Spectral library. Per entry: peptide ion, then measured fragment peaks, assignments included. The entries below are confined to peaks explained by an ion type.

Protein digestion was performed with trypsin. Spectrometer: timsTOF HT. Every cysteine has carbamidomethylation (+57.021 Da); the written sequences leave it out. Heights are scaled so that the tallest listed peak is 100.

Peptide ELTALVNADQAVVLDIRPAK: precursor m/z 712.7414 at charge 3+
215.143	6	a2
326.170	7	b3-H2O
344.181	6	b3
397.207	23	b4-H2O
415.222	7	b4
471.303	9	y4
510.292	11	b5-H2O
528.311	4	b5
584.385	10	y5
605.365	5	y11²⁺
662.880	4	y12²⁺
698.406	22	y13²⁺
699.421	14	y6
812.504	18	y7
888.510	3	y17-NH3²⁺
897.026	18	y17²⁺
911.564	27	y8
1010.629	18	y9
1492.810	11	y14-NH3
1509.842	76	y14
1590.899	5	y15-H2O
1608.915	100	y15
1721.992	84	y16
1894.079	75	y18
Conf.: 99%